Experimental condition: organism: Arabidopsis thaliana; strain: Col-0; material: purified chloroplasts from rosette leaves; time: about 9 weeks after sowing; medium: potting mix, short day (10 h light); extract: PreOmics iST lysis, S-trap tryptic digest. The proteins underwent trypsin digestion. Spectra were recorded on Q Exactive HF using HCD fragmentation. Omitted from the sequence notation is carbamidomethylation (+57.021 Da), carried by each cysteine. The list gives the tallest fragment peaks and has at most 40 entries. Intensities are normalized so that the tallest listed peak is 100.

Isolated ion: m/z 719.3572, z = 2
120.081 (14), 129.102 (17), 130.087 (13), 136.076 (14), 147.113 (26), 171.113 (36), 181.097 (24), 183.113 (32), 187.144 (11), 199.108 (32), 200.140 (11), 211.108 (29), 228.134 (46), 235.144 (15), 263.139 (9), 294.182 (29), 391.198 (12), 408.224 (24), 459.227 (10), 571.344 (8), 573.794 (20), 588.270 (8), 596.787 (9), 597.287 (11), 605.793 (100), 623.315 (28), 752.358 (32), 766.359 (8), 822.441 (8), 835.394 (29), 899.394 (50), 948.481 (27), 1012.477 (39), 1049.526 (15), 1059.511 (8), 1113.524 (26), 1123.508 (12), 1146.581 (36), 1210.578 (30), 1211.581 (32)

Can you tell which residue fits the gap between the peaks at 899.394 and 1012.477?
Taking the difference yields 113.083, in agreement with leucine or isoleucine (L/I), residue mass 113.084.

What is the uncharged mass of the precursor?
Subtract 1.00728 from the m/z and multiply the result by 2: 1436.700 Da.

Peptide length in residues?
It contains 12 residues.

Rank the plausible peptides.
1. LNPTLM(ox)ESQNFK, 99%

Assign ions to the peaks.
147.113 y1, 294.182 y2, 408.224 y3, 623.315 y5, 752.358 y6, 899.394 y7, 1012.477 y8, 1113.524 y9, 1210.578 y10, 605.793 y10++, 228.134 b2, 129.102 y1-H2O, 130.087 y1-NH3, 391.198 y3-NH3, 835.394 y7-CH4SO, 948.481 y8-CH4SO, 1049.526 y9-CH4SO, 1146.581 y10-CH4SO, 573.794 y10-CH4SO++, 596.787 y10-H2O++, 211.108 b2-NH3, 200.140 a2, 171.113 int. PT-CO, 181.097 int. PT-H2O, 199.108 int. PT, 459.227 int. PTLM(ox), 588.270 int. PTLM(ox)E, 120.081 Imm-F, 597.287 y10-H2O++ M+1, 1211.581 y10 M+1

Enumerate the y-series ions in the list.
y1, y2, y3, y5, y6, y7, y8, y9 and y10.

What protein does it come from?
Beta-amylase 2, chloroplastic (BAM2, O65258, Arabidopsis thaliana), residues 502 to 513 (other genes whose proteins hold it: 1).